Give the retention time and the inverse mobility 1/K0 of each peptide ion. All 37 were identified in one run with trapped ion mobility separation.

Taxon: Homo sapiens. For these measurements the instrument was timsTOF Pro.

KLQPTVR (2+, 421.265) RT 10.1 min; 1/K0 = 0.800
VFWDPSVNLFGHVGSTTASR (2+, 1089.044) RT 80.3 min; 1/K0 = 1.259
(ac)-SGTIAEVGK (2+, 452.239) RT 70.6 min; 1/K0 = 0.790
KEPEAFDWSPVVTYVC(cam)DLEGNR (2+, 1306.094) RT 94.7 min; 1/K0 = 1.312
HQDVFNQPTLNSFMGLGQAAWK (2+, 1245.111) RT 84.8 min; 1/K0 = 1.324
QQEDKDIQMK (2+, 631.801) RT 15.8 min; 1/K0 = 0.949
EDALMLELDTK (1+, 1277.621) RT 64.2 min; 1/K0 = 0.807
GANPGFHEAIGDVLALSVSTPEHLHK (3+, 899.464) RT 72.4 min; 1/K0 = 1.177
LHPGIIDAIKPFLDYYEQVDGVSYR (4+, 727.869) RT 101.3 min; 1/K0 = 0.914
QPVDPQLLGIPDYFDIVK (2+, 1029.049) RT 101.5 min; 1/K0 = 1.190
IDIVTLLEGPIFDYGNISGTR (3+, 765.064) RT 109.8 min; 1/K0 = 0.911
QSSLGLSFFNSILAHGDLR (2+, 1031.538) RT 94.2 min; 1/K0 = 1.296
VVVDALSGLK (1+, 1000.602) RT 53.9 min; 1/K0 = 0.996
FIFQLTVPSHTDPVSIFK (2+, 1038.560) RT 90.9 min; 1/K0 = 1.265
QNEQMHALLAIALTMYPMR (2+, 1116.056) RT 100.1 min; 1/K0 = 1.290
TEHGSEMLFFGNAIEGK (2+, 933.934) RT 64.8 min; 1/K0 = 1.142
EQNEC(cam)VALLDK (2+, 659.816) RT 41.8 min; 1/K0 = 0.962
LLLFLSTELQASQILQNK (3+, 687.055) RT 101.0 min; 1/K0 = 0.952
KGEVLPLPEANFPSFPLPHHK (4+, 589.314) RT 71.5 min; 1/K0 = 0.861
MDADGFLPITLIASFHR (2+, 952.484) RT 101.6 min; 1/K0 = 1.176
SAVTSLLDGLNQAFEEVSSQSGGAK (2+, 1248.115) RT 105.9 min; 1/K0 = 1.303
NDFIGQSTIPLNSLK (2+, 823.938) RT 70.5 min; 1/K0 = 1.091
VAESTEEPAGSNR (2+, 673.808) RT 17.2 min; 1/K0 = 0.938
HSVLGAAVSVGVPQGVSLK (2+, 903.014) RT 62.7 min; 1/K0 = 1.174
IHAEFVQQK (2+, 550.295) RT 24.0 min; 1/K0 = 0.887
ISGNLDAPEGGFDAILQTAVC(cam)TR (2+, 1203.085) RT 89.6 min; 1/K0 = 1.324
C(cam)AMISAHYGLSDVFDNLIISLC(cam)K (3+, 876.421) RT 104.6 min; 1/K0 = 1.008
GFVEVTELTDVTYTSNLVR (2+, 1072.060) RT 87.1 min; 1/K0 = 1.237
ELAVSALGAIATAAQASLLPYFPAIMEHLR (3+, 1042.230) RT 114.2 min; 1/K0 = 1.149
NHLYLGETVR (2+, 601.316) RT 79.0 min; 1/K0 = 0.945
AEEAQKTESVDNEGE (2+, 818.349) RT 20.2 min; 1/K0 = 1.019
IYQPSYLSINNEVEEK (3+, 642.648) RT 90.2 min; 1/K0 = 0.913
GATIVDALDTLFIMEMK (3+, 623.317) RT 112.0 min; 1/K0 = 0.905
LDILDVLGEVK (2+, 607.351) RT 97.0 min; 1/K0 = 0.934
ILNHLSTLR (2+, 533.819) RT 33.3 min; 1/K0 = 0.897
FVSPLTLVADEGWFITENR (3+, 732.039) RT 107.8 min; 1/K0 = 0.955
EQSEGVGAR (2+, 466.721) RT 1.2 min; 1/K0 = 0.791